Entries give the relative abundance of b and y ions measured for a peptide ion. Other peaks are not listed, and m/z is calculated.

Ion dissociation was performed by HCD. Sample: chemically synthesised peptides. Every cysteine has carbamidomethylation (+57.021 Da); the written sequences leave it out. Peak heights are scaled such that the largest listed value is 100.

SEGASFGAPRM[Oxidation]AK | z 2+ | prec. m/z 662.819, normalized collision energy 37
147.113 5 y1
217.082 61 b2
218.150 1 y2
274.103 100 b3
345.140 13 b4
365.185 2 y3
373.703 5 y7^2
432.173 4 b5
447.237 9 y8^2
490.753 14 y9^2
526.271 2 y10^2
554.782 11 y11^2
618.339 35 y5
689.376 11 y6
746.398 58 y7
893.466 27 y8
980.498 30 y9
1051.535 5 y10
1108.557 17 y11

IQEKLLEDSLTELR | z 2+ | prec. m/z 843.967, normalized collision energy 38
175.119 32 y1
242.150 60 b2
288.203 49 y2
371.193 18 b3
417.246 7 y3
499.287 10 b4
518.293 10 y4
612.372 21 b5
631.377 8 y5
658.875 7 y11^2
718.409 87 y6
723.396 3 y12^2
725.456 3 b6
833.436 42 y7
854.498 1 b7
962.479 62 y8
1075.563 100 y9
1188.647 77 y10
1316.742 22 y11
1445.785 27 y12

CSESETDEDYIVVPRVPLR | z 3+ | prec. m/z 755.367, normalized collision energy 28
175.119 9 y1
248.070 29 b2
369.243 6 y6^2
377.113 26 b3
385.256 2 y3
418.777 5 y7^2
464.145 9 b4
468.311 5 y8^2
524.853 5 y9^2
593.187 4 b5
606.385 29 y10^2
663.898 12 y11^2
694.235 2 b6
728.420 24 y12^2
785.933 39 y13^2
836.457 95 y14^2
900.978 49 y15^2
944.494 100 y16^2
1009.015 63 y17^2
1052.531 22 y18^2

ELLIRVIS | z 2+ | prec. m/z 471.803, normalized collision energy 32
106.050 13 y1
219.134 5 y2
243.134 16 b2
356.218 2 b3
474.303 40 y4
587.388 64 y5
625.403 8 b5
700.472 100 y6
724.472 11 b6
813.556 4 y7

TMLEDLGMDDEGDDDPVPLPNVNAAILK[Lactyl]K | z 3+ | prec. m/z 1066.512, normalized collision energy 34
147.113 24 y1
233.095 22 b2
346.180 12 b3
347.229 29 y2
460.313 26 y3
475.222 6 b4
570.343 64 y10^2
573.397 13 y4
590.249 20 b5
626.885 6 y11^2
644.434 19 y5
675.411 8 y12^2
715.471 15 y6
829.514 37 y7
891.395 6 b8
928.583 14 y8
1042.625 14 y9
1139.678 100 y10
1250.492 6 b11
1349.815 72 y12
1652.594 9 b15

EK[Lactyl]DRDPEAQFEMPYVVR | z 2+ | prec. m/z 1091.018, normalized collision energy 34
175.119 56 y1
274.187 6 y2
330.166 7 b2
373.256 4 y3
571.260 8 b9^2
601.294 15 b4
620.313 4 y10^2
633.372 26 y5
644.794 5 b10^2
709.315 7 b11^2
716.321 92 b5
764.412 35 y6
774.835 5 b12^2
813.374 3 b6
868.925 49 y14^2
893.455 7 y7
926.438 5 y15^2
942.416 17 b7
1013.453 10 b8
1026.496 25 y16^2
1040.523 17 y8
1141.512 8 b9
1168.582 7 y9
1239.619 27 y10
1288.580 4 b10
1368.662 5 y11
1417.623 30 b11
1465.714 100 y12
1548.663 19 b12
1580.741 15 y13
1808.780 3 b14
1907.848 2 b15

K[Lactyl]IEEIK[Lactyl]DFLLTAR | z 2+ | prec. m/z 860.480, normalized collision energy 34
175.119 53 y1
246.156 25 y2
314.207 100 b2
347.204 54 y3
443.250 55 b3
460.288 45 y4
572.293 50 b4
573.372 26 y5
685.377 7 b5
720.440 77 y6
835.467 83 y7
1035.583 93 y8
1148.667 43 y9
1277.710 35 y10
1406.753 75 y11

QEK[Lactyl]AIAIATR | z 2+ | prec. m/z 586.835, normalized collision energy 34
175.119 100 y1
258.108 15 b2
276.167 7 y2
347.204 30 y3
458.225 8 b3
460.288 25 y4
522.806 6 y9^2
531.325 95 y5
644.409 70 y6
715.446 99 y7
915.562 49 y8
1044.605 11 y9